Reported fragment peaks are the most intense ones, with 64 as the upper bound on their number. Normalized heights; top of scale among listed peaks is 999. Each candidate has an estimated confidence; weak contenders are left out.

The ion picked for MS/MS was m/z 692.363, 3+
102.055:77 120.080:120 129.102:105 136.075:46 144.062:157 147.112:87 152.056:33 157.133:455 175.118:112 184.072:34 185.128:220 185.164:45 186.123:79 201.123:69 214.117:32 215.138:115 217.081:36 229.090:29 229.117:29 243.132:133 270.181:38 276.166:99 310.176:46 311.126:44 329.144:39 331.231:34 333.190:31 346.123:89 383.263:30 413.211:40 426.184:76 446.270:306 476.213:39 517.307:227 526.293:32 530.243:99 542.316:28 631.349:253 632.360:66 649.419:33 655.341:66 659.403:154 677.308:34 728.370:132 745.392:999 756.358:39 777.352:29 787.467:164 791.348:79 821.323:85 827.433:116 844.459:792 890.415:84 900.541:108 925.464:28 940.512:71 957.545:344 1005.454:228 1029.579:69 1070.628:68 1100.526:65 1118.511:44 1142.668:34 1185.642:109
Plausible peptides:
* AITDEFGGVDILVNNAGITR, confident
Calculated monoisotopic mass: 2074.0695 Da | Explained intensity: 72% | Bonds covered: 14 of 19 | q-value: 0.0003 | Protein's organism: Vibrio cholerae | Residues the ladder does not order: A1-I2, T3-E5, G17-I18
Peak labels:
  745.392 y7+
  844.459 y8+
  157.133 a2+
  957.545 y9+
  446.270 y4+
  631.349 y6+
  1005.454 b10+
  517.307 y5+
  185.128 b2+
  728.370 y7-NH3+
  120.080 Imm-F
  827.433 y8-NH3+
  215.138 internal IT
  175.118 y1+
  276.166 y2+
  530.243 b5+
  346.123 internal TDE
  890.415 b9+
  186.123 y3-H2O++
  791.348 b8+
  102.055 Imm-E
  940.512 y9-NH3+
  201.123 internal DI-CO
  1070.628 y10+
  1100.526 b11-H2O+
  329.144 internal GGVD
  217.081 internal TD
  677.308 b6+
  214.117 internal VN
  229.117 internal DI
  229.090 internal NN

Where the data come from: Derived from Vibrio cholerae O1 biovar El Tor str. N16961. The sample: material: cell lysate immunoprecipitate; genotype: wild type with empty vector control; treatment: anti-FLAG pull-down; medium: LB; time: mid-log phase. The peptides come from proteins digested with trypsin. Data were collected with HCD fragmentation on Q Exactive Plus.